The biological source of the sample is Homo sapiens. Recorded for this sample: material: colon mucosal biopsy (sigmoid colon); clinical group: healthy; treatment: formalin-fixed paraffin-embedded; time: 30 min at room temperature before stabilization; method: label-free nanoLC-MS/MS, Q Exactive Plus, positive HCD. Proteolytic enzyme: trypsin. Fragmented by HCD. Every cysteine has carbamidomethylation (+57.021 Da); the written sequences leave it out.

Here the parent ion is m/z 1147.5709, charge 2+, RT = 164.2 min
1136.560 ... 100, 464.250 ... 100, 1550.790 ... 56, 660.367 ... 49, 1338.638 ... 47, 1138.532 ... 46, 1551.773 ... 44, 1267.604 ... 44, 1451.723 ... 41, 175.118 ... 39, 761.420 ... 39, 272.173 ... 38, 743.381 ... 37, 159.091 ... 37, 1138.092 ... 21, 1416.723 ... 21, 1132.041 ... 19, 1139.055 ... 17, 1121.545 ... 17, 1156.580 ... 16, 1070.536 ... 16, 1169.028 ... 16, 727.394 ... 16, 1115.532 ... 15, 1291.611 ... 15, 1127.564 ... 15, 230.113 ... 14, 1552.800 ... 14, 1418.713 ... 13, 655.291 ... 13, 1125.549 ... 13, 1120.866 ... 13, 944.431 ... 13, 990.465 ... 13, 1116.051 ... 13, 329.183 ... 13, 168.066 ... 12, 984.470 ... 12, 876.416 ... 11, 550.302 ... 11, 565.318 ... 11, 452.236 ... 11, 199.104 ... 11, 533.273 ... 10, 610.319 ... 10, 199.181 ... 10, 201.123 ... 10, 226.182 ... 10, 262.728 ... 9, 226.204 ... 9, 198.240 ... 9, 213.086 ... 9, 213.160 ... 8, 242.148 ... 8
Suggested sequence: WLDTQVVLAMPYDTPVPGYK with an M+1 precursor 0.60; WLDTQ[+0.9840]VVLAMPYDTPVPGYK 0.30
Protein: Glycogen phosphorylase, brain form (PYGB, P11216)
Protein positions: 216-235
Protein's organism: Homo sapiens
Observed mass: 2293.127 Da (M+1 peak)
Assignments (best match):
mz,ion
1136.560,y10
464.250,y4
1550.790,y14
660.367,y6
1338.638,y12
1267.604,y11
1451.723,y13
761.420,y7
272.173,a2
159.091,W immonium
230.113,internal TQ
329.183,internal TQV
213.160,internal VL